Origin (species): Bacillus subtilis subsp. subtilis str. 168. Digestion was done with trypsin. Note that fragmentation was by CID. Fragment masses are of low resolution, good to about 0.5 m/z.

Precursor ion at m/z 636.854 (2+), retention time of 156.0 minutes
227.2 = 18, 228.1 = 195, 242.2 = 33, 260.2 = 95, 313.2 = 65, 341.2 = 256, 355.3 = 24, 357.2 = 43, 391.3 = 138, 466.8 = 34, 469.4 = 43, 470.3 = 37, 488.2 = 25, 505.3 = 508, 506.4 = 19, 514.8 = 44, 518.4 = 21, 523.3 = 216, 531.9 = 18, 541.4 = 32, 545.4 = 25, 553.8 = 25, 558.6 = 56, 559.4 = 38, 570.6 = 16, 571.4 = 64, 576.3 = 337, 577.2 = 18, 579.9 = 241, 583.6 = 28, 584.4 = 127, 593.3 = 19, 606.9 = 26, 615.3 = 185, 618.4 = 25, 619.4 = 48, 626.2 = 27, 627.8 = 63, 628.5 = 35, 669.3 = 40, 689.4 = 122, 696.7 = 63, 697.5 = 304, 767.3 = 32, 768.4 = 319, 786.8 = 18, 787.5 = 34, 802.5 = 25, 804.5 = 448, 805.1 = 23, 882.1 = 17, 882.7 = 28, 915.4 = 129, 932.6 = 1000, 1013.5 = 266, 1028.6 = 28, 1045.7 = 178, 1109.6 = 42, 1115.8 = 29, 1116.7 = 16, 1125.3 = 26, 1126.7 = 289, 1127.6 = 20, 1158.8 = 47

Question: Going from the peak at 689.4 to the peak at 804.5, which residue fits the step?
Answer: The distance between the peaks is 115.1, which fits the residue mass of aspartate (D), 115.0.

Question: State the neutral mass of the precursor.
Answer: 1271.693 Da, where the mass equals 2 times (m/z − 1.00728).

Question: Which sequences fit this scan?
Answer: (carb)-ALIQDIANMLK
ID confidence: probable, 90%

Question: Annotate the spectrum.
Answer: [(260.2, "y(2)"), (391.3, "y(3)"), (505.3, "y(4)"), (576.3, "y(5)"), (689.4, "y(6)"), (804.5, "y(7)"), (932.6, "y(8)"), (466.8, "y(8)(2+)"), (1045.7, "y(9)"), (523.3, "y(9)(2+)"), (1158.8, "y(10)"), (579.9, "y(10)(2+)"), (228.1, "b(2)"), (341.2, "b(3)"), (469.4, "b(4)"), (584.4, "b(5)"), (697.5, "b(6)"), (768.4, "b(7)"), (1013.5, "b(9)"), (1126.7, "b(10)"), (242.2, "y(2)-H2O"), (488.2, "y(4)-NH3"), (787.5, "y(7)-NH3"), (915.4, "y(8)-NH3"), (1028.6, "y(9)-NH3"), (1109.6, "b(10)-NH3"), (313.2, "a(3)"), (506.4, "y(4)+i"), (577.2, "y(5)+i"), (1127.6, "b(10)+i")]

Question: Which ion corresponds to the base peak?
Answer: The peak at m/z 932.6 is the ion y(8), which here means the last 8 residues (QDIANMLK), charge 1+.